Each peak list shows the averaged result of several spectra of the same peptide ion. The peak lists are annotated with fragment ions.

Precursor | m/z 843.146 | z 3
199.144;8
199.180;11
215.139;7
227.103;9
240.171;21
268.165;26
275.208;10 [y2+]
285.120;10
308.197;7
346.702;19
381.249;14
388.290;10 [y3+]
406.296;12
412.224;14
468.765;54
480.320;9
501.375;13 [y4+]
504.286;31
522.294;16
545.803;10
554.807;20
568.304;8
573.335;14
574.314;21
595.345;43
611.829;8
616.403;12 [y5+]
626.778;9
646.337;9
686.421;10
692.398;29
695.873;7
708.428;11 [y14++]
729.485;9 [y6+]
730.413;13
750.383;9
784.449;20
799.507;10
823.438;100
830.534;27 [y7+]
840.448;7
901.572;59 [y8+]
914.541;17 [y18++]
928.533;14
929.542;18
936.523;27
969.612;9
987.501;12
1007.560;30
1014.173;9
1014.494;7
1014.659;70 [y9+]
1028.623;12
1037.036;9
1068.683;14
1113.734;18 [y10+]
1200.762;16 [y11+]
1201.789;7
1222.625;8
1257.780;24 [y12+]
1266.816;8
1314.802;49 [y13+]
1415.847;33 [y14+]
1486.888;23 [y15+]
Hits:
* M(+57.02)ALIVDPMLATGGSVIATIDLLKK - 60%
* MALIVD(+57.02)PMLATGGSVIATIDLLKK - 15%
* (+57.02)-MALIVDPMLATGGSVIATIDLLKK - 10%
* MALIVDPM(+57.02)LATGGSVIATIDLLKK - 5%
Protein match: Uracil phosphoribosyltransferase (upp, P0A8F0)
Protein positions: 125-148
Taxon: Escherichia coli

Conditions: Organism(s): Escherichia coli. These are HCD spectra.